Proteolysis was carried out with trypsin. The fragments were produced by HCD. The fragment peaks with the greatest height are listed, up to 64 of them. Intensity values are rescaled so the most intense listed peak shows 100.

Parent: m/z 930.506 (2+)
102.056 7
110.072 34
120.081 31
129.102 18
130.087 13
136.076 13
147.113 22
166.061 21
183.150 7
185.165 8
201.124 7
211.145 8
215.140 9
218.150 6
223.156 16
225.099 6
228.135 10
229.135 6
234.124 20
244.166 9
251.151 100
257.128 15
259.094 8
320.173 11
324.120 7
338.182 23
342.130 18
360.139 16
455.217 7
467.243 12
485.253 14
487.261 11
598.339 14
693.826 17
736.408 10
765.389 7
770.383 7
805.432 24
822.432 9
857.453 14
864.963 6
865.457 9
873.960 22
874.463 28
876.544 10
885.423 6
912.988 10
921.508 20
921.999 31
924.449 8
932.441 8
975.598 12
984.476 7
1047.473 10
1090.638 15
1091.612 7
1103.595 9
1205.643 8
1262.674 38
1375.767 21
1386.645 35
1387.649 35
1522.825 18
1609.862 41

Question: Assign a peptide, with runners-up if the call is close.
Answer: LHSFLGDDVFLRELAK
Estimated probability: 99%
Lower-ranked matches: none found

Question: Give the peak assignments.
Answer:
ion	m/z
y1	147.113
y2	218.150
y7	876.544
y8	975.598
y9	1090.638
y10	1205.643
y11	1262.674
y12	1375.767
y13	1522.825
y14	1609.862
y14++	805.432
y15++	873.960
b2	251.151
b3	338.182
b4	485.253
b5	598.339
b7	770.383
b8	885.423
b9	984.476
b13++	765.389
b15++	857.453
y1-H2O	129.102
y1-NH3	130.087
y2-NH3	201.124
y15-H2O++	864.963
y15-NH3++	865.457
b3-H2O	320.173
b4-H2O	467.243
a2	223.156
p-H2O++	921.508
p-NH3++	921.999
internal-HS	225.099
immonium E	102.056
immonium H	110.072
immonium F	120.081
y15++ isotope	874.463

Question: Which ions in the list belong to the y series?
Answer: y1, y2, y7, y8, y9, y10, y11, y12, y13, y14 and y15.

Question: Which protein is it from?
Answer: Glycogen phosphorylase, liver form (PYGL, P06737), residues 522 to 537.